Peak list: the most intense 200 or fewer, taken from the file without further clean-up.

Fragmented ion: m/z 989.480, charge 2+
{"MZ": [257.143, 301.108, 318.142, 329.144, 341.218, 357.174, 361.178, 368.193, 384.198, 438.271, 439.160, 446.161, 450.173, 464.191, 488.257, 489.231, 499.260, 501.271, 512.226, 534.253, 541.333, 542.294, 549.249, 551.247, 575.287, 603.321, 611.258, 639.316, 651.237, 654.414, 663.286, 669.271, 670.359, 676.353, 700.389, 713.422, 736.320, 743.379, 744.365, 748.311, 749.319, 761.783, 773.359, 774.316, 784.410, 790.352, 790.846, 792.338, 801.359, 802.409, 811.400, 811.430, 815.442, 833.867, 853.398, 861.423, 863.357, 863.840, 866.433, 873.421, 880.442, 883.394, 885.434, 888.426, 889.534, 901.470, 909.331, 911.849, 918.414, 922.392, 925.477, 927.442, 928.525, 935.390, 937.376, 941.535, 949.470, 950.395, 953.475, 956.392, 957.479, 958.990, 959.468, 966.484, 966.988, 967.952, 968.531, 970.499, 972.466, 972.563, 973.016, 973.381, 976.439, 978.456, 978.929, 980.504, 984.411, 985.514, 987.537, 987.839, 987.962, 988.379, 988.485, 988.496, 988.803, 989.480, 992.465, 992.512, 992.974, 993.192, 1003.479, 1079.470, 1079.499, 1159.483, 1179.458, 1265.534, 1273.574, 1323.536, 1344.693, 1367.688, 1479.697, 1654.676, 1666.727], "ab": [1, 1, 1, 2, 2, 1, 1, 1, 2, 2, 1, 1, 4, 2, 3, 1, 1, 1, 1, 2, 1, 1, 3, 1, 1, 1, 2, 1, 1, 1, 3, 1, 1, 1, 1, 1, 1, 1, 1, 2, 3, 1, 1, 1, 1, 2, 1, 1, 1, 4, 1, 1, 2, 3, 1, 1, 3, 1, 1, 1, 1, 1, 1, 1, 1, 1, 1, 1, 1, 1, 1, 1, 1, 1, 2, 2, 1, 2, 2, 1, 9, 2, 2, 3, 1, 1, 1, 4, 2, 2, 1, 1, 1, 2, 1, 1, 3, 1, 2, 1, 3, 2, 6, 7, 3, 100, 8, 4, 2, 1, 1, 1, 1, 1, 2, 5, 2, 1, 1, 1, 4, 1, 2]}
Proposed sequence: VIVSGGSIGEM[+15.9949]ALHFC[+57.0215]ER
Confidence in the match: high, 90%
Mods: oxidation on M11 and carbamidomethylation on C16 | Elemental formula: C84H136N24O27S2 | Intensity explained: 43% | Bonds covered: 8 of 17 | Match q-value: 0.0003 | Protein match: T-complex protein 1 subunit theta (CCT8, Q94K05) | Organism: Arabidopsis thaliana | Neutral mass: 1976.945 Da
Fragment assignments:
| m/z | ion |
|---|---|
| 989.480 | precursor++ |
| 957.479 | precursor-CH4SO++ |
| 1265.534 | y10 |
| 833.867 | y15++ |
| 438.271 | b5-H2O |
| 464.191 | y3 |
| 790.352 | y14++ |
| 611.258 | y4 |
| 748.311 | y5 |
| 1666.727 | y15 |
| 1079.470 | y8 |
| 1367.688 | b14 |
| 883.394 | y16++ |
| 713.422 | b8 |

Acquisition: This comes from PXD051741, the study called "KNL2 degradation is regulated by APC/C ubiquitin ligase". Species sampled: Arabidopsis thaliana. Sample conditions: extract: IgG bead affinity purification, in-gel tryptic digest. Proteolysis: trypsin. The mass spectrometer used for acquisition was maXis.